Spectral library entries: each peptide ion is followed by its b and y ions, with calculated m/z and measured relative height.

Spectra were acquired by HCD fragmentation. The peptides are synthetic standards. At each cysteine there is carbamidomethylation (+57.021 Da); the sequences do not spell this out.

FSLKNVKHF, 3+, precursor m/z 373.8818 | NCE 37
772.4464   10 = y(6) | 689.3981   1 = b(6) | 644.3515   12 = y(5) | 530.3085   6 = y(4) | 486.7849   3 = y(8)²⁺
477.7796   1 = b(8)²⁺ | 443.2689   14 = y(7)²⁺ | 431.2401   15 = y(3) | 386.7269   14 = y(6)²⁺ | 322.6794   1 = y(5)²⁺
303.1452   100 = y(2) | 235.1077   5 = b(2) | 166.0863   16 = y(1)

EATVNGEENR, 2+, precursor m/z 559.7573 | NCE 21
918.4276   12 = y(8) | 817.3799   16 = y(7) | 718.3115   100 = y(6) | 604.2686   28 = y(5) | 547.2471   9 = y(4)
459.7174   16 = y(8)²⁺ | 302.1347   12 = b(3)

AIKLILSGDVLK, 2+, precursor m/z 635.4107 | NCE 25
1123.7085   6 = b(11) | 1085.6929   15 = y(10) | 1010.6245   6 = b(10) | 957.5979   63 = y(9) | 911.5560   5 = b(9)
844.5139   70 = y(8) | 796.5291   1 = b(8) | 739.5076   7 = b(7) | 731.4298   58 = y(7) | 652.4756   16 = b(6)
618.3457   33 = y(6) | 599.8921   5 = y(11)²⁺ | 543.3501   100 = y(10)²⁺ | 539.3915   30 = b(5) | 531.3137   14 = y(5)
505.8159   1 = b(10)²⁺ | 474.2922   2 = y(4) | 456.2816   1 = b(9)²⁺ | 426.3075   49 = b(4) | 359.2653   8 = y(3)
313.2234   14 = b(3) | 260.1969   6 = y(2) | 185.1284   7 = b(2) | 147.1128   8 = y(1)

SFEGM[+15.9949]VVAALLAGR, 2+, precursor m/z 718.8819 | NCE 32
1202.6561   8 = y(12) | 1073.6135   20 = y(11) | 1021.5023   1 = b(10) | 1016.5921   6 = y(10) | 908.4182   1 = b(9)
869.5567   50 = y(9) | 837.3811   1 = b(8) | 770.4883   100 = y(8) | 766.3440   2 = b(7) | 675.3659   1 = y(13)²⁺
671.4199   97 = y(7) | 667.2756   6 = b(6) | 601.8317   1 = y(12)²⁺ | 600.3828   35 = y(6) | 568.2072   9 = b(5)
529.3456   20 = y(5) | 508.7997   1 = y(10)²⁺ | 421.1718   8 = b(4) | 416.2616   21 = y(4) | 364.1503   6 = b(3)
303.1775   19 = y(3) | 235.1077   39 = b(2) | 232.1404   11 = y(2) | 175.1190   5 = y(1)

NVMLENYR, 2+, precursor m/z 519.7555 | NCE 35
825.3923   100 = y(6) | 694.3519   44 = y(5) | 581.2678   26 = y(4) | 452.2252   13 = y(3) | 345.1591   9 = b(3)
338.1823   5 = y(2) | 214.1186   36 = b(2) | 175.1190   44 = y(1)

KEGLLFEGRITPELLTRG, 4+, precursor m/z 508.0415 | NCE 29
817.4454   2 = b(7) | 792.4432   21 = b(14)²⁺ | 785.4516   4 = y(7) | 744.9121   13 = y(13)²⁺ | 735.9012   100 = b(13)²⁺
688.4028   13 = b(6) | 688.3988   13 = y(6) | 671.3799   23 = b(12)²⁺ | 671.3779   23 = y(12)²⁺ | 634.3546   1 = y(17)³⁺
622.8535   63 = b(11)²⁺ | 606.8566   13 = y(11)²⁺ | 578.3458   1 = y(10)²⁺ | 572.3332   8 = y(15)³⁺ | 572.3297   8 = b(10)²⁺
559.3562   48 = y(5) | 541.3344   30 = b(5) | 515.7877   3 = b(9)²⁺ | 490.9366   2 = b(13)³⁺ | 446.2722   88 = y(4)
443.7533   1 = y(8)²⁺ | 428.2504   18 = b(4) | 415.5714   3 = b(11)³⁺ | 409.2263   1 = b(7)²⁺ | 393.2294   10 = y(7)²⁺
381.8889   1 = b(10)³⁺ | 344.7050   1 = b(6)²⁺ | 344.7030   1 = y(6)²⁺ | 344.1942   1 = b(9)³⁺ | 333.1881   50 = y(3)
280.1818   8 = y(5)²⁺ | 271.1708   2 = b(5)²⁺ | 258.1448   3 = b(2) | 232.1404   2 = y(2) | 223.6397   11 = y(4)²⁺

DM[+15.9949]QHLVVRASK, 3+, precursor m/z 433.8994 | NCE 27
772.5040   22 = y(7) | 740.3396   4 = b(6) | 659.4199   35 = y(6) | 641.2712   11 = b(5) | 592.8320   13 = y(10)²⁺
577.2928   21 = b(10)²⁺ | 560.3515   39 = y(5) | 533.7767   11 = b(9)²⁺ | 528.1871   20 = b(4) | 519.3143   68 = y(9)²⁺
498.2582   11 = b(8)²⁺ | 461.2831   11 = y(4) | 455.2851   100 = y(8)²⁺ | 391.1282   5 = b(3) | 386.7556   36 = y(7)²⁺
330.2136   21 = y(6)²⁺ | 321.1392   5 = b(5)²⁺ | 280.6794   6 = y(5)²⁺ | 264.5972   3 = b(4)²⁺ | 263.0696   28 = b(2)
234.1448   2 = y(2) | 147.1128   12 = y(1)